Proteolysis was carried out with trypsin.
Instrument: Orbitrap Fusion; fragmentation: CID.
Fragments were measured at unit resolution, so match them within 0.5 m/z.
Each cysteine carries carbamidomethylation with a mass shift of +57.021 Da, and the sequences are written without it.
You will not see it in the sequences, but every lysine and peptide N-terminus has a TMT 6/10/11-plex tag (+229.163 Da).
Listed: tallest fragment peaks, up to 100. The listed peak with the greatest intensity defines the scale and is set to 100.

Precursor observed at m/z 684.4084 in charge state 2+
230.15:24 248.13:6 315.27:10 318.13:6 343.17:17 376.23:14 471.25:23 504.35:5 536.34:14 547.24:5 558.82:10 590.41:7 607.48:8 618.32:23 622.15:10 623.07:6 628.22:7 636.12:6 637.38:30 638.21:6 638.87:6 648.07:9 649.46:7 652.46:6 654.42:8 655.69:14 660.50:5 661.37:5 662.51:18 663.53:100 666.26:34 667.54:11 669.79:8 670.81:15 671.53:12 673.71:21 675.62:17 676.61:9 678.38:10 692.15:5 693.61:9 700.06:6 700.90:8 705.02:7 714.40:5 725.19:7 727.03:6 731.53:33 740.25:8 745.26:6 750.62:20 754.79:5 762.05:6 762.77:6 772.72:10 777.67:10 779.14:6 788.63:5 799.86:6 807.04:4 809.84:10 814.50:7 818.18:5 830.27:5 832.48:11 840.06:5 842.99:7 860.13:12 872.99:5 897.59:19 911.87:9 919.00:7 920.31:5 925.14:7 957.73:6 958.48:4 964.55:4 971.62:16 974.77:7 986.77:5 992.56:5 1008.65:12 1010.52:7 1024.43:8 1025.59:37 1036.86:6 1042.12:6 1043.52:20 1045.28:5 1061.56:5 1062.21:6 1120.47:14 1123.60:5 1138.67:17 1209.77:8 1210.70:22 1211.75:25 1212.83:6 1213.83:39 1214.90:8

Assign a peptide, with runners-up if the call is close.
- LQFLTCK: near certain, 99%

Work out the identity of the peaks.
a1 = 315.27; b1 = 343.17; y1 = 376.23; b2 = 471.25; y2 = 536.34; a3 = 590.41; b3 = 618.32; y3 = 637.38; y3 isotope = 638.21; p-18^2 = 675.62; b4-17 = 714.40; b4 = 731.53; y4 = 750.62; b5-18 = 814.50; b5 = 832.48; y5 = 897.59; b6 = 992.56; y6-17 = 1008.65; y6 = 1025.59

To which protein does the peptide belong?
Zinc finger protein 280D (ZNF280D, Q6N043), residues 482 to 488.

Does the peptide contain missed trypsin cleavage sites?
Zero.

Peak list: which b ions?
b1, b2, b3, b4, b5 and b6.

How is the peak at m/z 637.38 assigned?
The signal at m/z 637.38 corresponds to y3, namely the last 3 residues (TCK), charge 1+.